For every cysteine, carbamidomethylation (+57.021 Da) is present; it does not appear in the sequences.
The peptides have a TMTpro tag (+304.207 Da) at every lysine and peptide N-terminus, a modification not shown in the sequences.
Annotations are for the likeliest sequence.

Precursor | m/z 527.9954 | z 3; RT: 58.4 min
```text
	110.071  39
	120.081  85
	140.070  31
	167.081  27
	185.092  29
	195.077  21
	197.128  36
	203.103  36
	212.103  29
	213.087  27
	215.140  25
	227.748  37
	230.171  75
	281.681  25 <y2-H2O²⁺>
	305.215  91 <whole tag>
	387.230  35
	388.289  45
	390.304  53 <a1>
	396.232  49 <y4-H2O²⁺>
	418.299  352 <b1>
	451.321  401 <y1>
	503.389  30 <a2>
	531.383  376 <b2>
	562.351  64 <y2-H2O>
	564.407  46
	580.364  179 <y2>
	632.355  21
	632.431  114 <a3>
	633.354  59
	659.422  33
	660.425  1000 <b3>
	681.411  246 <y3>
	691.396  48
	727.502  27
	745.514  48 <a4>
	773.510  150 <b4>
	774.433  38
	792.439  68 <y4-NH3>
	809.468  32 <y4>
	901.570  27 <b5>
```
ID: LLEIQTEK
Probability: 99%
Mods: only the fixed ones
Chemical formula: C59[13C]14H126N12[15N]4O21
Calculated mass: 1580.9635 Da
Error: +0.6 ppm
Matched intensity: 80%
Bonds covered: 7 of 7
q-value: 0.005

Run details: The sample is from Homo sapiens. Recorded for this sample: material: cells. The proteins had been digested by trypsin. Fragmentation technique: HCD.